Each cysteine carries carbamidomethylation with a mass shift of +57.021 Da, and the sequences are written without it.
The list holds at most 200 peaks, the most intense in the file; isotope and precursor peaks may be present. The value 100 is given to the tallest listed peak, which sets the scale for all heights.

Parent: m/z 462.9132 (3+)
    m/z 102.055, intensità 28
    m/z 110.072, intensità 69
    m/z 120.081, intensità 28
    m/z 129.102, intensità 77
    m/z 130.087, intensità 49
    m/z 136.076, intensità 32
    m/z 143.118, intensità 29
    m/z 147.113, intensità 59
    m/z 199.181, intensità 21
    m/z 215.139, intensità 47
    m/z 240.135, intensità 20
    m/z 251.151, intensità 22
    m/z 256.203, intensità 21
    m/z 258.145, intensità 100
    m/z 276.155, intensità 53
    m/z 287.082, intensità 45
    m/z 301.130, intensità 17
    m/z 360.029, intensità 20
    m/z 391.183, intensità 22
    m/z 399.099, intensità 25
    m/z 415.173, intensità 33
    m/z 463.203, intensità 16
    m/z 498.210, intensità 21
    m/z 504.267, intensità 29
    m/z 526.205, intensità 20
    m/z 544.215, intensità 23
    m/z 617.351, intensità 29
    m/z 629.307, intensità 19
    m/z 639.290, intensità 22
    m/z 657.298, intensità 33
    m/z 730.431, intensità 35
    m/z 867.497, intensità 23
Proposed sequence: LENYHLILDEK
Probability correct: 99%
Modified residues: none
Formula: C63H99N15O20
Backbone bonds with an ion: 7 of 10
Source protein: Beta-glucuronidase (Gusb, P06760)
Taxon: Rattus norvegicus
Cleavage: one end was not made by the enzyme
Order not shown by the fragments: L1-Y4
Fragment matches: 102.055 [immonium E]; 110.072 [immonium H]; 129.102 [y1-H2O]; 130.087 [y1-NH3]; 136.076 [immonium Y]; 147.113 [y1]; 215.139 [a2]; 251.151 [HL internal]; 258.145 [y2-H2O]; 276.155 [y2]; 301.130 [YH internal]; 391.183 [y3]; 415.173 [NYH internal]; 504.267 [y4]; 544.215 [ENYH internal]; 617.351 [y5]; 629.307 [a5]; 639.290 [b5-H2O]; 657.298 [b5]; 730.431 [y6]; 867.497 [y7]

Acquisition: The sample was obtained from Rattus norvegicus. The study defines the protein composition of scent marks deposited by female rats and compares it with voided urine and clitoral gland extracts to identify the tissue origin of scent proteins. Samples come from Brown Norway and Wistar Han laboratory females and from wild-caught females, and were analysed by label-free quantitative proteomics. Experimental condition: method: nanoLC-MS/MS, data-dependent acquisition, label-free. For digestion, trypsin was used.